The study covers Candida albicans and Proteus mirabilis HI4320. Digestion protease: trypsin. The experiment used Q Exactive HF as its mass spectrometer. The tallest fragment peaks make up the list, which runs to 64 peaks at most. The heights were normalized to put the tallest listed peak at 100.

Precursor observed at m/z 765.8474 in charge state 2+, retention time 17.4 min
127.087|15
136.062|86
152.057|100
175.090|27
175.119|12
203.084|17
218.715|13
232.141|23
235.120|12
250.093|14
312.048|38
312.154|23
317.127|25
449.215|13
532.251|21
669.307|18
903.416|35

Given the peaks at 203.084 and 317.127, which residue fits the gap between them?
The separation is 114.043, consistent with asparagine (N) at residue mass 114.043.

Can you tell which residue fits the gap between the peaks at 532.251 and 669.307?
They sit 137.056 apart, and that matches histidine (H) (residue mass 137.059).

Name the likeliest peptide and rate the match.
- AMNPVDHPHGGGEGR (very strong, 98%)

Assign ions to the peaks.
903.416 [y9], 175.090 [a2], 317.127 [b3], 312.154 [int(PVD)], 232.141 [y2], 532.251 [y6], 669.307 [y7], 203.084 [b2], 449.215 [int(PVDH)], 175.119 [y1]

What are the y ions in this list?
y1, y2, y6, y7 and y9.

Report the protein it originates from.
Large ribosomal subunit protein uL2 (rplB, B4F1I7, Proteus mirabilis), residues 224 to 238.

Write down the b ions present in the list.
b2 and b3.